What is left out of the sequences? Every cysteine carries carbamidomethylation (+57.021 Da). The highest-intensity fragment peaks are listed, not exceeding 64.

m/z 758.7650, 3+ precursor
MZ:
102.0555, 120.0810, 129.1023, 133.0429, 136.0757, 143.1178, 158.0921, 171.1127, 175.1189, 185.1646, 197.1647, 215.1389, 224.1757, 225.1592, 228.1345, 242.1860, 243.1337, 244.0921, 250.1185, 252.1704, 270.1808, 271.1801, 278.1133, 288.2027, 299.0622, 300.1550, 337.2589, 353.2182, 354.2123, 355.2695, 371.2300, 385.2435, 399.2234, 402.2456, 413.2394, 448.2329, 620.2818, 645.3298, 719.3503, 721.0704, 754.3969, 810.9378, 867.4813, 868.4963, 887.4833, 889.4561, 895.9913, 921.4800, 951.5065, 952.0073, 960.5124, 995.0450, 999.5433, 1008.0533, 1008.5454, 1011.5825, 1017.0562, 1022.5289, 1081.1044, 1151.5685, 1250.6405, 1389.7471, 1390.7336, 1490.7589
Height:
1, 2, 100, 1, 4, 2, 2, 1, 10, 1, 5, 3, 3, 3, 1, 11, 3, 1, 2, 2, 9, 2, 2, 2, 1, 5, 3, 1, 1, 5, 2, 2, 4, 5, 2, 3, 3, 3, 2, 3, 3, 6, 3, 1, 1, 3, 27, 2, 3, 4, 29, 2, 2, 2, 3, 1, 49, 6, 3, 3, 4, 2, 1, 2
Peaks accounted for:
- 175.1189: y1
- 288.2027: y2
- 402.2456: y3
- 645.3298: y5
- 921.4800: y7
- 1022.5289: y8
- 1151.5685: y9
- 1250.6405: y10
- 754.3969: y12^2+
- 810.9378: y13^2+
- 867.4813: y14^2+
- 895.9913: y15^2+
- 960.5124: y16^2+
- 1017.0562: y17^2+
- 1081.1044: y18^2+
- 721.0704: y18^3+
- 242.1860: b2
- 355.2695: b3
- 158.0921: y1-NH3
- 1490.7589: y12-NH3
- 887.4833: y15-NH3^2+
- 951.5065: y16-H2O^2+
- 952.0073: y16-NH3^2+
- 1008.0533: y17-H2O^2+
- 1008.5454: y17-NH3^2+
- 224.1757: b2-H2O
- 225.1592: b2-NH3
- 337.2589: b3-H2O
- 143.1178: int(GI-CO)
- 171.1127: int(GI)
- 215.1389: int(IT)
- 228.1345: int(LN)
- 243.1337: int(LE)
- 244.0921: int(NE)
- 300.1550: int(LEG)
- 353.2182: int(KLE-H2O)
- 371.2300: int(KLE)
- 385.2435: int(GIIT)
- 413.2394: int(LEGI)
- 102.0555: immonium E
- 136.0757: immonium Y
Proposed peptide: IKLEGIITRVETYLNENLR - 99%
Mods: none | Calculated mass: 2273.2743 Da | Mass error: -0.5 ppm | Matched intensity: 59% | Backbone bonds with an ion: 15 of 18 | Species: Homo sapiens | Order not fixed by the main ion series: T8-R9, Y13-L14, N15-E16
Probable second peptide in the scan: NYAEYQVCLAAVGLVGDLCR, 3+, precursor 757.70. Ions: b2 278.1133, y3 448.2329, y5 620.2818, y6 719.3503, y8 889.4561

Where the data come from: Sample organism: Homo sapiens. The sample: material: peripheral blood mononuclear cells; treatment: inflammatory stimulation; extract: nuclear proteins; method: Q Exactive LC-MS/MS. Proteolysis was carried out with trypsin. The data were collected using HCD fragmentation.